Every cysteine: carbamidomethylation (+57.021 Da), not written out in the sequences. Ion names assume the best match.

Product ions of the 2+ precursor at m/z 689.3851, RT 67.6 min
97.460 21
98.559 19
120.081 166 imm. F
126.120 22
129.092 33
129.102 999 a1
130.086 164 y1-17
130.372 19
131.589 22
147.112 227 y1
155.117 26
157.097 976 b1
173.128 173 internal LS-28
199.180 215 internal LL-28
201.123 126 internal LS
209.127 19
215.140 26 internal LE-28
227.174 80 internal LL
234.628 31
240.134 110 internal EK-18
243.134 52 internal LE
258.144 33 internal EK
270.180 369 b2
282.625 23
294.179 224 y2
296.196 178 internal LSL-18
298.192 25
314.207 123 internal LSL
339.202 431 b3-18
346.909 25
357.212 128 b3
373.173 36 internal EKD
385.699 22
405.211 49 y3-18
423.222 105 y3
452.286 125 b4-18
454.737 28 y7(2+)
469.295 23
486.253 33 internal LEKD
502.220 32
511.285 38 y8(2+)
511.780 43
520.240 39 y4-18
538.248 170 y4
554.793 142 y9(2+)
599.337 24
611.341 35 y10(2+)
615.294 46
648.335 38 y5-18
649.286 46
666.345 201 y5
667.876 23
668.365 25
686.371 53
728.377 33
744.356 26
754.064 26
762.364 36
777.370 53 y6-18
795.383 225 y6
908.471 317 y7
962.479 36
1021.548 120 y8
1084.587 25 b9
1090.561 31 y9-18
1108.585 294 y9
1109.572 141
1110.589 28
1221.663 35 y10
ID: [+43.0058]-LLSLLEKDEFK (99%)
Modifications: carbamylation on the N-terminus
Mass error: +0.4 ppm
Matched intensity: 88%
Bonds covered: 10 of 10
From protein: Sepiapterin reductase (SPR, P35270)
Protein positions: 241-251
Species: Homo sapiens
Residues the ladder does not order: none

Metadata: Organism of origin: Homo sapiens. Sample conditions: material: lung tissue; clinical group: lung squamous cell carcinoma tumor; method: label-free LC-MS/MS, Q Exactive, basic reversed-phase fractionation; fraction: bRPLC fraction 07. Cleaved with trypsin. Peptide fragmentation: HCD.